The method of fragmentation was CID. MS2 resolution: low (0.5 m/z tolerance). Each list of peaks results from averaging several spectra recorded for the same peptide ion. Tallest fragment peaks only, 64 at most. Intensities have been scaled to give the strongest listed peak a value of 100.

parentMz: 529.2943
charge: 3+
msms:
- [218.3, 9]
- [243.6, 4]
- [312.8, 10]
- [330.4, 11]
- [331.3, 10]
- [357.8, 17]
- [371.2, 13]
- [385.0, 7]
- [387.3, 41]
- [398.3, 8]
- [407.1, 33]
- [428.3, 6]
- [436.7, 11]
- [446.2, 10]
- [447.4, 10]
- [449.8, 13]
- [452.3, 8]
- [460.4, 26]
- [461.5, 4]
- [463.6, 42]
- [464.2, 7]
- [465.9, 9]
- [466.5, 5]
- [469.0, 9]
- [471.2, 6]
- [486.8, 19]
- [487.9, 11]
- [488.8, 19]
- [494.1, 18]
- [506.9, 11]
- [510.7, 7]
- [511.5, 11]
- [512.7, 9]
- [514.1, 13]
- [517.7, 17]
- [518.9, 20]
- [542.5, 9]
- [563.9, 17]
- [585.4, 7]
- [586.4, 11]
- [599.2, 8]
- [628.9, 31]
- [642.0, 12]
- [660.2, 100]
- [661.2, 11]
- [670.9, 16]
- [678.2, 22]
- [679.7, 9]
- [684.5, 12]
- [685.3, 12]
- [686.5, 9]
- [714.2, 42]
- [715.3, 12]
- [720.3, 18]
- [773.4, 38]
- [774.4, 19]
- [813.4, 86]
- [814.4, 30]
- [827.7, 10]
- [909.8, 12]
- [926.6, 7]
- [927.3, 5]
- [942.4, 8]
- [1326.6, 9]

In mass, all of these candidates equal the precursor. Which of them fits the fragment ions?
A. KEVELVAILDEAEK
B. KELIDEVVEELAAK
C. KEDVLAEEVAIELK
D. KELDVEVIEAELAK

Answer D: KELDVEVIEAELAK. Count the b and y ions that match: 5 for A, 11 for B, 7 for C and 20 for D.

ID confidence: 0.99
Explained peaks: {"y_2": 218.3, "b_4++": 243.6, "b_6++": 357.8, "b_3": 371.2, "y_7++": 387.3, "b_7-H2O++": 398.3, "b_7++": 407.1, "y_8++": 436.7, "y_4": 460.4, "y_4 13C": 461.5, "b_8++": 463.6, "b_10++": 563.9, "b_5": 585.4, "y_11-H2O++": 599.2, "y_6": 660.2, "y_6 13C": 661.2, "b_12++": 685.3, "b_6": 714.2, "b_6 13C": 715.3, "b_13++ or y_13-H2O++": 720.3, "y_7": 773.4, "y_7 13C": 774.4, "b_7": 813.4, "b_7 13C": 814.4, "b_8": 926.6}